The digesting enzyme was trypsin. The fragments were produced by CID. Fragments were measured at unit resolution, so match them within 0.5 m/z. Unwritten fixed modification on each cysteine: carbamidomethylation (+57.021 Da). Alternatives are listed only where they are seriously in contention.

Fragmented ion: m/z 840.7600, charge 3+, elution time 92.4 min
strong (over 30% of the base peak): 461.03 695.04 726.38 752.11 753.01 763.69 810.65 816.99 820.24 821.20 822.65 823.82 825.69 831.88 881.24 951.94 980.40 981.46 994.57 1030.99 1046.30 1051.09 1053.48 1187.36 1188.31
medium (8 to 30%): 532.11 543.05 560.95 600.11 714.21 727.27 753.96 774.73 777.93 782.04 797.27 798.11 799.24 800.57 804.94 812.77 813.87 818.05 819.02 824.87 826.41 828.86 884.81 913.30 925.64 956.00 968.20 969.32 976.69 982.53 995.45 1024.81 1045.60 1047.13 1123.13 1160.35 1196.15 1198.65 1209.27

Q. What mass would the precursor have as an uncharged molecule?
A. 2519.258 Da, from (m/z − 1.00728) × 3.

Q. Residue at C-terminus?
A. It is lysine (K).

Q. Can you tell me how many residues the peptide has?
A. Residues: 26.

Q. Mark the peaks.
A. y4 (461.03) | y5 +A (532.11) | y6 +Y (695.04) | y7 +G (752.11) | y8 +E (881.24) | y10 +GI (1051.09) | y12 +SA (1209.27) | y19++ (951.94) | y20++ +G (980.40) | y21++ +M (1046.30) | y24++ +ASA (1160.35) | b6 (560.95) | b17++ (763.69) | b18++ +I (820.24) | b19++ +E (884.81) | b20++ +G (913.30) | b22++ +YA (1030.99) | b25++ +DQA (1187.36) | b16-H2O++ (726.38) | b6-H2O or b12++ (543.05) | b7-H2O or b13++ (600.11) | y9 or b21++ (994.57) | y7 13C (753.01)

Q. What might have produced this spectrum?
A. SLASAMGPAAVELLSAGIEGYADQAK, confident, 99%